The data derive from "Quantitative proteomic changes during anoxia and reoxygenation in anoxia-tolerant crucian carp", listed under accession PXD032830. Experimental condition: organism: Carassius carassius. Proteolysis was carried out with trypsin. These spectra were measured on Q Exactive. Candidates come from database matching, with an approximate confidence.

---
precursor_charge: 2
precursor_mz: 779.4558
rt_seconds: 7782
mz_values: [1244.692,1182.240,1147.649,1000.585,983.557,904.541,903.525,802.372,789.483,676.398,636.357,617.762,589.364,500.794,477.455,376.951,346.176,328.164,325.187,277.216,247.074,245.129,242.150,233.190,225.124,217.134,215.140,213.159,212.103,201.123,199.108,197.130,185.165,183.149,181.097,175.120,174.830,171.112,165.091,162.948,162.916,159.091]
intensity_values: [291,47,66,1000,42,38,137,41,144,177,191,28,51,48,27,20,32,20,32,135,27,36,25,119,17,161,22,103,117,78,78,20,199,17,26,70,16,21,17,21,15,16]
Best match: IVTPFPNLSSLTLR (near certain)
Modified residues: none
Chemical formula: C72H120N18O20
Monoisotopic mass: 1556.8926 Da
Intensity explained: 78%
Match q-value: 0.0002
Residues the ladder does not order: I1-V2, S10-L13
Marked peaks: y9 1000.585, y11 1244.692, a2 185.165, y6 676.398, internal-PF-CO 217.134, y7 789.483, y8 903.525, internal-PN 212.103, b2 213.159, internal-VT 201.123, internal-TP 199.108, y1 175.120, y10 1147.649, y5 589.364, y9 2+ 500.794, y9-NH3 983.557, internal-PF 245.129, internal-PNL 325.187, internal-TPF 346.176, internal-TP-H2O 181.097, internal-LT 215.140, internal-TP-CO 171.112, internal-TPF-H2O 328.164, internal-LT-H2O 197.130